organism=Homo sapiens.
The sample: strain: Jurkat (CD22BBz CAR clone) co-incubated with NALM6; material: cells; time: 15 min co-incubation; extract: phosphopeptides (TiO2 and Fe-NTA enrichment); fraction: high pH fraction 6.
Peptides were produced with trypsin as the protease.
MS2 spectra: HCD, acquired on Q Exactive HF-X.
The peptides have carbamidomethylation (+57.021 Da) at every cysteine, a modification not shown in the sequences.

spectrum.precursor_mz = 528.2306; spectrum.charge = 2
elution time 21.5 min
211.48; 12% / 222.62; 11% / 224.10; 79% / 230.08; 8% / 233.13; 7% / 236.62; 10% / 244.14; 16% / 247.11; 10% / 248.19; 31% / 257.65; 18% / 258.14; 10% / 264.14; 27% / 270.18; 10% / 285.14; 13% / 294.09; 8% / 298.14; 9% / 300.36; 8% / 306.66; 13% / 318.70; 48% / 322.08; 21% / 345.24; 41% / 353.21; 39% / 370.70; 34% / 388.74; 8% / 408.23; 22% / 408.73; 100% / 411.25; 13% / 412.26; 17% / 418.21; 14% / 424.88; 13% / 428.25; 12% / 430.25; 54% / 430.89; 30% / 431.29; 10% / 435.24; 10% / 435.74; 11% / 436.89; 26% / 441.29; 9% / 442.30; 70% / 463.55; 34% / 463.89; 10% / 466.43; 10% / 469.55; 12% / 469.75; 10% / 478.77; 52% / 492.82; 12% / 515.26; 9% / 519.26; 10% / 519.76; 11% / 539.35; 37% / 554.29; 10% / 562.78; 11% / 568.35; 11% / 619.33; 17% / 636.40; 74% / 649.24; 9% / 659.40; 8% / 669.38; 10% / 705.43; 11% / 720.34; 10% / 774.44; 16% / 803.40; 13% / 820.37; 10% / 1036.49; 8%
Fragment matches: 248.19 (y2), 345.24 (y3), 442.30 (y4), 539.35 (y5), 270.18 (y5(2+)), 636.40 (y6), 318.70 (y6(2+)), 803.40 (y7), 705.43 (y7-98), 353.21 (y7-98(2+)), 388.74 (y8-98(2+)), 322.08 (b3-98)
Likeliest peptide: T[Phospho]AS[Phospho]PPPPPK[Label:2H(4)] 0.99
Formula: C41H64[2H]4N10O18P2
Monoisotopic mass: 1054.4439 Da
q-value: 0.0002
Source protein: Serine/arginine repetitive matrix protein 1 (SRRM1, Q8IYB3)